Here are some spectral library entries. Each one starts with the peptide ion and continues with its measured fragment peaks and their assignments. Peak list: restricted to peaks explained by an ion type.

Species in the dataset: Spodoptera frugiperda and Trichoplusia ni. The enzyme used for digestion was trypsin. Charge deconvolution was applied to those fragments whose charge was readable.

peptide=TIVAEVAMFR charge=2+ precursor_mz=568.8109
120.081=1619(imm. F) 143.118=882(internal VA-CO) 158.092=311(y1-NH3) 171.113=771(internal VA) 175.119=1803(y1)
187.144=10000(a2) 197.128=362(b2-H2O) 201.087=324(internal AE) 201.123=345(internal EV-CO) 215.139=3931(b2)
229.116=157(internal EV) 300.155=1003(internal VAE) 305.161=632(y2-NH3) 314.207=475(b3) 322.187=310(y2)
371.190=476(internal AEVA) 436.201=327(y3-NH3) 453.228=443(y3) 507.237=195(y4-NH3) 524.265=1111(y4)
623.332=1777(y5) 734.363=186(y6-H2O) 752.375=1725(y6) 823.412=3723(y7) 922.480=5259(y8)
Estimated probability: 99%

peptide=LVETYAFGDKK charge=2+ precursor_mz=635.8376
120.081=404(imm. F) 129.102=2734(y1-H2O) 130.086=527(y1-NH3) 136.076=1390(imm. Y) 147.113=1193(y1)
185.165=10000(a2) 201.123=677(internal VE-CO) 213.087=567(internal ET-H2O) 213.160=3528(b2) 229.118=800(internal VE)
231.097=363(internal ET) 244.129=545(internal DK) 275.208=2537(y2) 320.124=496(internal FGD) 336.154=442(internal TYA)
342.202=695(b3) 376.150=934(internal ETY-H2O) 390.236=402(y3) 391.162=462(internal AFGD) 394.161=307(internal ETY)
425.239=317(b4-H2O) 447.257=1165(y4) 448.216=445(internal FGDK) 594.327=1677(y5) 665.362=2003(y6)
828.425=1671(y7) 929.471=2150(y8) 1040.506=1718(y9-H2O) 1058.515=3701(y9) 1157.583=625(y10)
Estimated probability: 99%

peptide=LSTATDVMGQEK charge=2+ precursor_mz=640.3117
129.102=7849(y1-H2O) 130.086=4376(y1-NH3) 147.113=8086(y1) 173.128=6118(a2) 183.113=2604(b2-H2O)
201.123=5710(b2) 258.145=3403(y2-H2O) 276.155=2961(y2) 284.160=5900(b3-H2O) 316.150=2158(internal TDV)
387.187=3409(y3-NH3) 461.236=10000(y4) 592.275=9900(y5) 691.344=5609(y6) 806.369=5186(y7)
907.418=7728(y8) 978.457=4186(y9) 1079.513=5910(y10) 1166.532=2410(y11)
Estimated probability: 99%

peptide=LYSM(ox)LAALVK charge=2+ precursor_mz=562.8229
129.102=2979(y1-H2O) 130.086=1247(y1-NH3) 136.076=10000(imm. Y) 143.081=316(internal AA) 147.113=2247(y1)
157.134=381(internal LA-CO) 185.129=414(internal LA) 223.108=310(internal YS-CO) 235.075=788(internal SM(ox)) 246.181=872(y2)
249.160=5244(a2) 251.103=354(internal YS) 256.166=942(internal LAA) 277.155=968(b2) 355.234=322(internal AALV)
359.265=709(y3) 369.250=295(internal LAAL) 419.196=342(internal SM(ox)LA) 430.302=939(y4) 501.340=947(y5)
614.424=1233(y6) 697.461=611(y7-CH4SO) 766.377=364(b7) 784.493=404(y8-CH4SO) 848.492=1305(y8)
947.560=510(y9-CH4SO)
Estimated probability: 99%

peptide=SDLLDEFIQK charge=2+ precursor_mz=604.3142
120.081=9590(imm. F) 129.102=3193(y1-H2O) 130.086=2489(y1-NH3) 147.113=4404(y1) 175.071=3794(a2)
199.181=4907(internal LL-CO) 201.123=2292(internal DL-CO) 203.066=7900(b2) 227.176=1881(internal LL) 229.118=2443(internal DL)
242.150=1903(internal IQ) 245.077=4329(internal DE) 257.161=4182(y2-H2O) 258.145=6650(y2-NH3) 275.171=6118(y2)
298.141=773(b3-H2O) 316.150=7065(b3) 342.202=823(internal DLL) 358.160=2462(internal LDE) 388.256=4126(y3)
389.218=544(internal FIQ) 392.145=7905(internal DEF) 471.245=484(internal LLDE) 505.230=4739(internal LDEF) 535.323=2791(y4)
646.358=532(y5-H2O) 664.367=3140(y5) 762.366=464(y6-NH3) 779.393=10000(y6) 892.475=6133(y7)
1005.556=1292(y8)
Estimated probability: 99%

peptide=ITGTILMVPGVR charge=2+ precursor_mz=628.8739
159.077=619(internal TG) 175.119=3627(y1) 187.144=3763(a2) 197.129=2847(b2-H2O) 199.181=838(internal IL-CO)
215.139=3319(b2) 227.176=785(internal IL) 242.114=1591(internal TGT-H2O) 254.150=2805(b3-H2O) 260.125=1364(internal TGT)
272.160=683(b3) 345.213=950(a4) 355.198=3143(b4-H2O) 373.208=1423(b4) 411.235=3232(y4-NH3)
428.262=4895(y4) 468.283=1175(b5-H2O) 527.331=2666(y5) 658.371=6401(y6) 771.454=10000(y7)
884.539=3300(y8) 926.532=694(b9) 1042.608=5453(y10) 1143.656=1805(y11)
Estimated probability: 99%